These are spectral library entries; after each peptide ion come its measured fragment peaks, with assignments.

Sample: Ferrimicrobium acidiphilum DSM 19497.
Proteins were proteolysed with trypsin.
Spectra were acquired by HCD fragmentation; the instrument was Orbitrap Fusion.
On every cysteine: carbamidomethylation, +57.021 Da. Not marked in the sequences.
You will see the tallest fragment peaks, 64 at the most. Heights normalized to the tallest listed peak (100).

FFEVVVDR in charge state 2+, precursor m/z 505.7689
120.081 51 immonium F
175.119 10 y1
201.123 1 int EV-CO
229.118 1 int EV
249.123 3 int FE-CO
267.149 71 a2
273.119 1 y2-NH3
277.118 8 int FE
290.146 3 y2
295.144 27 b2
328.186 1 int EVV
372.187 1 y3-NH3
376.187 2 int FEV
389.214 14 y3
396.193 1 a3
423.229 1 y7-H2O²⁺
424.186 15 b3
432.235 2 y7²⁺
488.282 34 y4
495.260 2 a4
523.255 4 b4
587.351 42 y5
698.383 7 y6-H2O
716.393 100 y6
863.460 20 y7
Assignment confidence: 0.99